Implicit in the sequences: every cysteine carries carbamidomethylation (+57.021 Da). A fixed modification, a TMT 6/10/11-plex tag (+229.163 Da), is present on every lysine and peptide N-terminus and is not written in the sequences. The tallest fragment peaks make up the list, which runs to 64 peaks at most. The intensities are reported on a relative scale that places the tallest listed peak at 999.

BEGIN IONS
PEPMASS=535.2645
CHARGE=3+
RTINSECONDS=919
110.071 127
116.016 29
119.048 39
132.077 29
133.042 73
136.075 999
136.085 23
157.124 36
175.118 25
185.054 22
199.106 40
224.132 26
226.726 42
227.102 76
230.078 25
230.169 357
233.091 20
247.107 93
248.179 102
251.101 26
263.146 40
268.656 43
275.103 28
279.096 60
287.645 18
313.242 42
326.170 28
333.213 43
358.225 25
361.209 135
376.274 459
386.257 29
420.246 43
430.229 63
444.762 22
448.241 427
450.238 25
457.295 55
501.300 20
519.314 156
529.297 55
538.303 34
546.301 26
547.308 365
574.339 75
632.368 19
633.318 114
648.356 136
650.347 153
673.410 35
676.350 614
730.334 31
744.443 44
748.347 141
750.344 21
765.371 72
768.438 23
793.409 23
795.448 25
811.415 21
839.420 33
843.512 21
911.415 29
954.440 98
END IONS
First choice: MSVEYDNCK (prob. 99%)
Molecular formula: C62[13C]8H112N14[15N]2O22S2
Error: -4.4 ppm
Cleavages seen: 8 of 8
Residues whose order the peaks leave open: none
Identified fragments: Y immonium (136.075), b4 (676.350), y1 (376.274), b2 (448.241), b3 (547.308), tag ion (230.169), a3 (519.314), y3 (650.347), y4-NH3 (748.347), a4 (648.356), b1 (361.209), y3-NH3 (633.318), b6 (954.440), C(cam) immonium (133.042), y4 (765.371), b2-H2O (430.229), internal YD (279.096), b3-H2O (529.297), a1 (333.213), a2 (420.246), y2^2+ (268.656), b5 (839.420), y5-NH3 (911.415), internal YD-CO (251.101), internal DN (230.078), a5 (811.415)

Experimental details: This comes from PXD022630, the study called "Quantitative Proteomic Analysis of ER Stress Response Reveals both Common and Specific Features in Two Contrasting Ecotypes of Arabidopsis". The sample was prepared from Arabidopsis thaliana. Experimental condition: material: whole seedlings. Cleaved with trypsin. MS instrument: Q Exactive | fragmentation: HCD.